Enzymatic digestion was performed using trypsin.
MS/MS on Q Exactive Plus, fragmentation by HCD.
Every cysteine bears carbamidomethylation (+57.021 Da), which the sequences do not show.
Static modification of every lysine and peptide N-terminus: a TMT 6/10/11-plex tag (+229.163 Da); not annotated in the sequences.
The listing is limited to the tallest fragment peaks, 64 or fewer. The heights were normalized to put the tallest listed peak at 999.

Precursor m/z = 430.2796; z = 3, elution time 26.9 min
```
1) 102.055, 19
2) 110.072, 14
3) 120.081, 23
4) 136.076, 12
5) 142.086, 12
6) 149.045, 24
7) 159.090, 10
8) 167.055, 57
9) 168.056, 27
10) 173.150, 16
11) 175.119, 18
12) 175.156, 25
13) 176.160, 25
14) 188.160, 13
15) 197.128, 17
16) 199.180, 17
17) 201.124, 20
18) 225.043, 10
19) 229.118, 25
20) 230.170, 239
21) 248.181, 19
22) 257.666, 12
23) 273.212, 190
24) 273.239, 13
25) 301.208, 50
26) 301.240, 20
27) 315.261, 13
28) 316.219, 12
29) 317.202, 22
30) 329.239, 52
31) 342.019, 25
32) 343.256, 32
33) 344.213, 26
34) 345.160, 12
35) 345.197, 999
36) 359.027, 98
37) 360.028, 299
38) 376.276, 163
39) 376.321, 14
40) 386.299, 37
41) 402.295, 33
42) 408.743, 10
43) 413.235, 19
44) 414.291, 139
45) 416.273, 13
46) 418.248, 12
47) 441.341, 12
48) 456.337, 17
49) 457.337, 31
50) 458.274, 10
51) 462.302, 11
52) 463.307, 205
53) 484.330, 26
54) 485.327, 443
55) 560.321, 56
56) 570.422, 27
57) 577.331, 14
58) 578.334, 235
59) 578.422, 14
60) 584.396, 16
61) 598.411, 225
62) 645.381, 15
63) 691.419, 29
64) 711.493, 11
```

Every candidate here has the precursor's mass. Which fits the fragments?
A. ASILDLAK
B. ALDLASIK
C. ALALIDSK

Option C.

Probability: 0.99
Ions assigned:
376.276 y1
463.307 y2
578.334 y3
691.419 y4
301.208 b1
414.291 b2
485.327 b3
598.411 b4
711.493 b5
560.321 y3-H2O
273.212 a1
386.299 a2
457.337 a3
201.124 int ID-CO
229.118 int ID
230.170 cleaved tag